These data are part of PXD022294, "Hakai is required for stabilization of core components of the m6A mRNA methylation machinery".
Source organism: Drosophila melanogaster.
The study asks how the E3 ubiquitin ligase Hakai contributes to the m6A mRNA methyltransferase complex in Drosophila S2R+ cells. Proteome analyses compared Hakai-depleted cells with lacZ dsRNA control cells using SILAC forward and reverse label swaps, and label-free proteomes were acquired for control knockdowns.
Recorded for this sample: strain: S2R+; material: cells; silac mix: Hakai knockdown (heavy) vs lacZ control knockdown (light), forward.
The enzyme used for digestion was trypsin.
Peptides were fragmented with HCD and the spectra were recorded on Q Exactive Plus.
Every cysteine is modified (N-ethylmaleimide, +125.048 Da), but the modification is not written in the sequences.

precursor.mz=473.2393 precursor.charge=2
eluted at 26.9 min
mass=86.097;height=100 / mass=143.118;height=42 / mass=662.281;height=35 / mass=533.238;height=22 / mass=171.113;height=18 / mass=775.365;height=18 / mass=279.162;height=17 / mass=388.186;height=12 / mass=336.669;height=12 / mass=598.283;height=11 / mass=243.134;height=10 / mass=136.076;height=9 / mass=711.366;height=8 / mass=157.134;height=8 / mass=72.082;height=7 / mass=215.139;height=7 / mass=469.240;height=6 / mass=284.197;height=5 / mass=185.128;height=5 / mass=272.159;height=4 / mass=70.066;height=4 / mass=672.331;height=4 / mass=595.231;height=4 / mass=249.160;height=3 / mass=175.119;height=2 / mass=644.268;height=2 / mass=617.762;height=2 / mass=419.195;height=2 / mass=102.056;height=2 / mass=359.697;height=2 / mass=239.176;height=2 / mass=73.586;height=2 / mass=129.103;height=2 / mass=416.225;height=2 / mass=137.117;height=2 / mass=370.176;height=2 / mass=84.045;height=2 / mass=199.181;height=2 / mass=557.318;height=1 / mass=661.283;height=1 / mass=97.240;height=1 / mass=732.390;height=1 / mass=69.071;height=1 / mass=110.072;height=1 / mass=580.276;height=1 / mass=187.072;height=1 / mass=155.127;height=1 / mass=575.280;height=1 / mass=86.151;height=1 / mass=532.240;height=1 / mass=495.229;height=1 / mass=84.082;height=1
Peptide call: GLIENM(ox)SR(+10), probability 99%
Elemental formula: C31[13C]6H66N8[15N]4O14S | Precursor error: +1.7 ppm | Matched intensity: 75% | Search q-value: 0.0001 | Protein: IGF-II mRNA-binding protein, isoform L (Imp, M9NF14) | Species: Drosophila melanogaster | Observed mass: 944.464 Da | Order not shown by the fragments: G1-L2
Peaks accounted for:
mass=86.097;height=100 [immonium L/I] / mass=143.118;height=42 [a2] / mass=662.281;height=35 [y5] / mass=533.238;height=22 [y4] / mass=171.113;height=18 [b2] / mass=775.365;height=18 [y6] / mass=279.162;height=17 [unknown] / mass=388.186;height=12 [y6 2+] / mass=336.669;height=12 [unknown] / mass=598.283;height=11 [y5-CH4SO] / mass=243.134;height=10 [int(IE)] / mass=136.076;height=9 [unknown] / mass=711.366;height=8 [y6-CH4SO] / mass=157.134;height=8 [unknown] / mass=72.082;height=7 [unknown] / mass=215.139;height=7 [int(IE-CO)] / mass=469.240;height=6 [y4-CH4SO] / mass=284.197;height=5 [b3] / mass=185.128;height=5 [y1] / mass=272.159;height=4 [y2] / mass=70.066;height=4 [unknown] / mass=672.331;height=4 [unknown] / mass=595.231;height=4 [unknown] / mass=249.160;height=3 [unknown] / mass=175.119;height=2 [unknown] / mass=644.268;height=2 [y5-H2O] / mass=617.762;height=2 [unknown] / mass=419.195;height=2 [y3] / mass=102.056;height=2 [immonium E] / mass=359.697;height=2 [unknown] / mass=239.176;height=2 [unknown] / mass=73.586;height=2 [unknown] / mass=129.103;height=2 [unknown] / mass=416.225;height=2 [unknown] / mass=137.117;height=2 [unknown] / mass=370.176;height=2 [unknown] / mass=84.045;height=2 [immonium E-H2O] / mass=199.181;height=2 [unknown] / mass=557.318;height=1 [unknown] / mass=661.283;height=1 [unknown] / mass=97.240;height=1 [unknown] / mass=732.390;height=1 [unknown] / mass=69.071;height=1 [unknown] / mass=110.072;height=1 [unknown] / mass=580.276;height=1 [unknown] / mass=187.072;height=1 [unknown] / mass=155.127;height=1 [unknown] / mass=575.280;height=1 [unknown] / mass=86.151;height=1 [unknown] / mass=532.240;height=1 [unknown] / mass=495.229;height=1 [unknown] / mass=84.082;height=1 [unknown]